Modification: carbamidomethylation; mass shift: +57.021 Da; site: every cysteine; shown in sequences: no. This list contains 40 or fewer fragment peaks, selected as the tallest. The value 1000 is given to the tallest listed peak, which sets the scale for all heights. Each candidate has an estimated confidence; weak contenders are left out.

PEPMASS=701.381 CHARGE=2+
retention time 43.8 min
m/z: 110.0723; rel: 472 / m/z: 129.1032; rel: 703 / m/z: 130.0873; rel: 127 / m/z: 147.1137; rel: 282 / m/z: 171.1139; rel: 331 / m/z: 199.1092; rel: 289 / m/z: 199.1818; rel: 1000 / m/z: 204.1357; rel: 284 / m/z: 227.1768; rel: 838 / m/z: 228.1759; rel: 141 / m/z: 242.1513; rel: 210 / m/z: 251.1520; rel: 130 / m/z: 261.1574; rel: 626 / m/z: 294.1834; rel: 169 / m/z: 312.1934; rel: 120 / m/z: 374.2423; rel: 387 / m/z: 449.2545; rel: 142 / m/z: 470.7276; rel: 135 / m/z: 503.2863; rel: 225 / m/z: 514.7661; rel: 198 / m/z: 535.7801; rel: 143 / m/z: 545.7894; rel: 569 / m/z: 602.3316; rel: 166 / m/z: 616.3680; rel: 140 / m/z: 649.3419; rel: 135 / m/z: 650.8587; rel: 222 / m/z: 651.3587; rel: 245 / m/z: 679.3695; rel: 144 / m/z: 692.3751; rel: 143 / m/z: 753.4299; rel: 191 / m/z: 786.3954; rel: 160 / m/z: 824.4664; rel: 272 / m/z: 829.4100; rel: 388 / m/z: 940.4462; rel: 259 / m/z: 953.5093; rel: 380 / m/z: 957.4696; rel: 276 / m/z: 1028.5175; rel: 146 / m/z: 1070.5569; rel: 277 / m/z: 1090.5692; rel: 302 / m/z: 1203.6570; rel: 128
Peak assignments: 129.1032 (y1-18) | 261.1574 (y3) | 545.7894 (y10(2+)) | 110.0723 (imm. H) | 374.2423 (y4) | 953.5093 (y9) | 171.1139 (a2) | 1090.5692 (y10) | 199.1092 (b2) | 204.1357 (y2) | 147.1137 (y1) | 824.4664 (y8) | 651.3587 (y12(2+) isotope) | 503.2863 (y5) | 650.8587 (y12(2+)) | 514.7661 (b9(2+)) | 753.4299 (y7) | 294.1834 (b3-18) | 602.3316 (y11(2+)) | 786.3954 (b7) | 1028.5175 (b9) | 692.3751 (prec-18(2+)) | 449.2545 (b4) | 616.3680 (y6) | 251.1520 (internal-LH) | 1203.6570 (y11) | 130.0873 (y1-17) | 312.1934 (b3)
Candidate: TPLHEAHIELGGK
Confidence: almost certain, 99%
Modifications: none
Monoisotopic mass: 1400.7412 Da
Bonds covered: 12 of 12
Protein match: Aminomethyltransferase (GCV1, A0A1D8PPW9)
Position in protein: 19-31
Organism: Candida albicans

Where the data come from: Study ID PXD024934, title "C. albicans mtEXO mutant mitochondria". The sample is from Candida albicans. Recorded for this sample: material: isolated mitochondria; extract: FASP trypsin digest. The proteins had been digested by trypsin. Spectra were recorded on LTQ Orbitrap Elite using HCD fragmentation.